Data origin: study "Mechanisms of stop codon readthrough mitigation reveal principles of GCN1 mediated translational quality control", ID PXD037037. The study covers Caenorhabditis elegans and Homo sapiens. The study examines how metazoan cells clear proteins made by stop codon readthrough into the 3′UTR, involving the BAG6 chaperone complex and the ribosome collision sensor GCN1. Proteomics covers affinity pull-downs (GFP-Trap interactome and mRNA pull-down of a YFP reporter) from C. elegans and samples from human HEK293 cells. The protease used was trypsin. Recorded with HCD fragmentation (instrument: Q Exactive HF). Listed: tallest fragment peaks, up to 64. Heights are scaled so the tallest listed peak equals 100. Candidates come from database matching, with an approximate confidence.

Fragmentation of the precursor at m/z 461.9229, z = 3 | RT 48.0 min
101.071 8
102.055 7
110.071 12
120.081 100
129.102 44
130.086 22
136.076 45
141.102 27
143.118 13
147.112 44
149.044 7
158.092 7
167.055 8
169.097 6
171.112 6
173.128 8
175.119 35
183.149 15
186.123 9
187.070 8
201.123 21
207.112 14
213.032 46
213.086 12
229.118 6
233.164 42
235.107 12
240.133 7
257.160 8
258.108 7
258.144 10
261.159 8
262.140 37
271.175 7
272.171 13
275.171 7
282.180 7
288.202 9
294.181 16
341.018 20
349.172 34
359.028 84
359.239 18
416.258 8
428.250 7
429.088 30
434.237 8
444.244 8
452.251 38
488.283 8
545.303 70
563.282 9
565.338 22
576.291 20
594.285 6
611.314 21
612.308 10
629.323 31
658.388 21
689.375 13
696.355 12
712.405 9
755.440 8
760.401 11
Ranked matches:
1. K(+57.02)LENSPLGEALR	0.80
2. (+57.02)-KLENSPLGEALR	0.10
Same sequence; the site is what is uncertain.
Species: Homo sapiens
Ion assignments under the best match:
101.071 8 ?
102.055 7 imm E
110.071 12 ?
120.081 100 ?
129.102 44 ?
130.086 22 ?
136.076 45 ?
141.102 27 b2-H2O++
143.118 13 ?
147.112 44 ?
149.044 7 ?
158.092 7 y1-NH3+
167.055 8 ?
169.097 6 ?
171.112 6 ?
173.128 8 ?
175.119 35 y1+
183.149 15 ?
186.123 9 ?
187.070 8 ?
201.123 21 ?
207.112 14 ?
213.032 46 ?
213.086 12 ?
229.118 6 ?
233.164 42 ?
235.107 12 ?
240.133 7 ?
257.160 8 ?
258.108 7 internal GEA
258.144 10 ?
261.159 8 ?
262.140 37 ?
271.175 7 y2-NH3+
272.171 13 ?
275.171 7 ?
282.180 7 b2-NH3+
288.202 9 y2+
294.181 16 ?
341.018 20 ?
349.172 34 ?
359.028 84 ?
359.239 18 y3+
416.258 8 ?
428.250 7 b3+
429.088 30 ?
434.237 8 ?
444.244 8 ?
452.251 38 ?
488.283 8 y4+
545.303 70 y5+
563.282 9 ?
565.338 22 ?
576.291 20 ?
594.285 6 ?
611.314 21 b5-H2O+
612.308 10 ?
629.323 31 b5+
658.388 21 y6+
689.375 13 ?
696.355 12 ?
712.405 9 ?
755.440 8 y7+
760.401 11 ?